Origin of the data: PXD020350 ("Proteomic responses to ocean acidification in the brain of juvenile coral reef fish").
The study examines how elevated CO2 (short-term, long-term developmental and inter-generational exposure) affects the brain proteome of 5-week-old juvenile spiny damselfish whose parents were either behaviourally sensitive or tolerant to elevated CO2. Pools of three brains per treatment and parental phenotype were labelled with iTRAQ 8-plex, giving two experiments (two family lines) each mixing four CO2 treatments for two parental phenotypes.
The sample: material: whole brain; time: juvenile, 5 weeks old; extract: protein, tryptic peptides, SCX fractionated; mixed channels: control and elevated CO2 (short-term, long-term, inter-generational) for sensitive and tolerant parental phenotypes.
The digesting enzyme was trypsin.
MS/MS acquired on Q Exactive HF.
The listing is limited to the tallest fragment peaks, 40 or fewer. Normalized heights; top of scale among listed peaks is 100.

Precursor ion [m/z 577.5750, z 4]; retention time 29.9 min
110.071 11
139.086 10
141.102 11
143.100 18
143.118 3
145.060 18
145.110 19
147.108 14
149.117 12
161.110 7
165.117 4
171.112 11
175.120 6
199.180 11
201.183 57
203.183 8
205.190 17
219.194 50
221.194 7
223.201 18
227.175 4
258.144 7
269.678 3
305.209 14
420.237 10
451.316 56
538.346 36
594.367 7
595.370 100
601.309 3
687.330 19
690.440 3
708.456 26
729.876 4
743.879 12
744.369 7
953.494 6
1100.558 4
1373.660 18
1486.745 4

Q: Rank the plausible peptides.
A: [iTRAQ8plex]-DRETFFTN[Deamidated]GLILGSK[iTRAQ8plex]
Estimated confidence: 0.95
Other contenders: none found

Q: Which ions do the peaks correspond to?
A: 143.12 (internal-GL-CO) | 145.06 (internal-GS) | 171.11 (internal-GL) | 199.18 (internal-LI-CO) | 227.18 (internal-LI) | 258.14 (internal-LGS) | 269.68 (y2 2+) | 305.21 (intact tag) | 420.24 (b1) | 451.32 (y1) | 538.35 (y2) | 595.37 (y3) | 601.31 (b7 2+) | 687.33 (b9 2+) | 690.44 (y4-H2O) | 708.46 (y4) | 743.88 (b10 2+) | 953.49 (b5) | 1100.56 (b6) | 1373.66 (b9) | 1486.75 (b10)

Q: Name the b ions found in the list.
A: b1, b5, b6, b7, b9 and b10.

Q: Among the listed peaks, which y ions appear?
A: y1, y2, y3 and y4.

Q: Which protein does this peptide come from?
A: Profilin (A0A3Q1GJA8), residues 54 to 68.

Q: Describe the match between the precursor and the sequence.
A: With a calculated m/z of 577.5756, the error comes to -1.0 ppm.